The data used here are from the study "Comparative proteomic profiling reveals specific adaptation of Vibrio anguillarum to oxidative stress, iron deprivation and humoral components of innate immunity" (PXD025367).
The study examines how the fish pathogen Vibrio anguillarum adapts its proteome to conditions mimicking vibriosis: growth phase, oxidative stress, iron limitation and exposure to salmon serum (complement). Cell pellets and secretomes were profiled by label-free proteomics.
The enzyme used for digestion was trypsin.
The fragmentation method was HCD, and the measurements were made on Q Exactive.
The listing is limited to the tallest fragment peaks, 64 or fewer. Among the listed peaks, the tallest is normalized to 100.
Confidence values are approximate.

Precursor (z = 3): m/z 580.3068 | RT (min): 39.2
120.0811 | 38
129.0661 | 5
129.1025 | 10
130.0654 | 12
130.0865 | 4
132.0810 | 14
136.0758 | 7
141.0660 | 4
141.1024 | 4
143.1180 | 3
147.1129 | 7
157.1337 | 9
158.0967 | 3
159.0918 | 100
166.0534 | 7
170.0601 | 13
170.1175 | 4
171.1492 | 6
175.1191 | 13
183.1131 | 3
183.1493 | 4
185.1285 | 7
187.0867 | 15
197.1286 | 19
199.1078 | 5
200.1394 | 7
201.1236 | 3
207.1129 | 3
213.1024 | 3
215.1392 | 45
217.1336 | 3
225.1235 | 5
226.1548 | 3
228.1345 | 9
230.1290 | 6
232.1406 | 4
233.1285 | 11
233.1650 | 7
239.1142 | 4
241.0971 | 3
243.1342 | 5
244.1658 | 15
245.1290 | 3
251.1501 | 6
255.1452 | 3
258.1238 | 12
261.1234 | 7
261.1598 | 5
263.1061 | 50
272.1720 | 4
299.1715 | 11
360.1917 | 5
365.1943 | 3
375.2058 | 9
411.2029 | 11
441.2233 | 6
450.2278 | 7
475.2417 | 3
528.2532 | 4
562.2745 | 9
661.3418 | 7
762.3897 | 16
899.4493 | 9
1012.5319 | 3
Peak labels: 175.1191 = y1+ +R, 232.1406 = y2+ +G, 475.2417 = y4+ +GW, 562.2745 = y5+ +S, 661.3418 = y6+ +V, 762.3897 = y7+ +T, 899.4493 = y8+ +H, 450.2278 = y8++, 1012.5319 = y9+ +L, 243.1342 = b2+ +EL, 441.2233 = y8-H2O++, 225.1235 = b2-H2O+, 411.2029 = b3-H2O+, 215.1392 = a2+, 299.1715 = int. AIN, 365.1943 = int. NLH, 159.0918 = immonium W
Top hit: ELWAINLHTVSGWGR
P(correct): 0.99
Runners-up: none in contention
PTMs: none
Elemental formula: C80H119N23O21
Calculated monoisotopic mass: 1737.8951 Da
Share of listed intensity explained: 40%
Bond coverage: 9 of 14
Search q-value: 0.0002
Stretches of unproven order: E1-L2, W3-N6, G12-W13